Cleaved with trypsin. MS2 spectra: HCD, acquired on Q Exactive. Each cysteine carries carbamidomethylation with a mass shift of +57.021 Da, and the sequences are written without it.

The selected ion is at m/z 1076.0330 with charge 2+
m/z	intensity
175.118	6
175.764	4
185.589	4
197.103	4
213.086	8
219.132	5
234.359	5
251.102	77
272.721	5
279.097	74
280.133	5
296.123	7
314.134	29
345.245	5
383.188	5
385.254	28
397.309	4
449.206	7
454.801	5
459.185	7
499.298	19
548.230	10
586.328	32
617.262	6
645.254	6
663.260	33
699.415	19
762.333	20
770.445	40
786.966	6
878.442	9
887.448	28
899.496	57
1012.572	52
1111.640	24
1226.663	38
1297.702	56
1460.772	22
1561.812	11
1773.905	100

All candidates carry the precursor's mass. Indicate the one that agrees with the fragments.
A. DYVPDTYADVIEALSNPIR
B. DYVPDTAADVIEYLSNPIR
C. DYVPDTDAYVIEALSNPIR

Selected: A, DYVPDTYADVIEALSNPIR. A count of matched b and y ions gives 16 for A, 11 for B and 14 for C.

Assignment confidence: 0.99
Fragment annotation: 175.118 y1; 385.254 y3; 499.298 y4; 586.328 y5; 699.415 y6; 770.445 y7; 899.496 y8; 1012.572 y9; 1111.640 y10; 1226.663 y11; 1297.702 y12; 1460.772 y13; 1561.812 y14; 1773.905 y16; 887.448 y16++; 279.097 b2; 878.442 y16-H2O++; 251.102 a2; 213.086 int PD; 296.123 int PDT-H2O; 314.134 int PDT; 548.230 int PDTYA; 663.260 int PDTYAD